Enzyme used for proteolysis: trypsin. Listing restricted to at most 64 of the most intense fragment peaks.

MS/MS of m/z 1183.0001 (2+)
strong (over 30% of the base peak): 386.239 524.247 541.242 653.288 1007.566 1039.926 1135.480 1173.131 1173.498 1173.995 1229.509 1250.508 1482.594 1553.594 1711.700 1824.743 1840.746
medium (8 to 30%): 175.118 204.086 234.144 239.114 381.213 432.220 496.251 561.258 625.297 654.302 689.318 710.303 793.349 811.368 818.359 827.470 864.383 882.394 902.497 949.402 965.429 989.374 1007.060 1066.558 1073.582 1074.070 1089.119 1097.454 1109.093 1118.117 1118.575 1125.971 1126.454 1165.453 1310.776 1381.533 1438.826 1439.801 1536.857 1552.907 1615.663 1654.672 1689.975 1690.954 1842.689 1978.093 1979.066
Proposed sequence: IGDTHEGTATMDWMEQEQER with an M+1 precursor [90%]
Mods: none
Backbone bonds with an ion: 15 of 19
Assigned peaks: 175.118 y1; 239.114 internal-TH; 432.220 y3; 496.251 a5; 524.247 b5; 561.258 y4; 653.288 b6; 689.318 y5; 710.303 b7; 793.349 b8-H2O; 818.359 y6; 864.383 b9-H2O; 882.394 b9; 949.402 y7; 965.429 b10-H2O; 1039.926 y17^2+; 1097.454 y18^2+; 1135.480 y8; 1173.498 parent-H2O^2+; 1173.995 parent-H2O^2+ 13C; 1229.509 b12; 1250.508 y9; 1381.533 y10; 1482.594 y11; 1654.672 y13; 1711.700 y14; 1840.746 y15